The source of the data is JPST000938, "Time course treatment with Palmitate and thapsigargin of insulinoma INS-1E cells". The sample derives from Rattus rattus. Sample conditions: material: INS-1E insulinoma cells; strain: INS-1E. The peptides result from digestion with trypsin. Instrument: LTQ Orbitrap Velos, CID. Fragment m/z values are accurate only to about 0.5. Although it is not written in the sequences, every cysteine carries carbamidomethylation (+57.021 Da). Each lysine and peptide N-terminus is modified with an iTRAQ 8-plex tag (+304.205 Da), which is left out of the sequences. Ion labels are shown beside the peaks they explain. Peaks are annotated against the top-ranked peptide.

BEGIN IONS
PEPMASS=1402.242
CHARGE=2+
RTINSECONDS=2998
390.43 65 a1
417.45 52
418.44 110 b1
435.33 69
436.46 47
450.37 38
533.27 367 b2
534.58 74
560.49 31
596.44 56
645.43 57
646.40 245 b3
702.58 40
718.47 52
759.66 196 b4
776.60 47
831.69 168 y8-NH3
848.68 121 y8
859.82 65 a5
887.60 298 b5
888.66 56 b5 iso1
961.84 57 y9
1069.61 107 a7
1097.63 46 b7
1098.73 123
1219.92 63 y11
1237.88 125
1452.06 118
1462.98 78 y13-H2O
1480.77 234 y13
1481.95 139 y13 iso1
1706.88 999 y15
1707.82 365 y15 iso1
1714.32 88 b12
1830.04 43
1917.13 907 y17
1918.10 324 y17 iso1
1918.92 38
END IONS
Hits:
1) LDIIQPLPETCEEISSDALTVR (prob. 99%)
Modified residues: only the fixed ones; Molecular formula: C114[13C]7H203N30[15N]O42S; Explained intensity: 83%; Bonds covered: 11 of 21; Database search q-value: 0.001; Observed mass: 2802.469 Da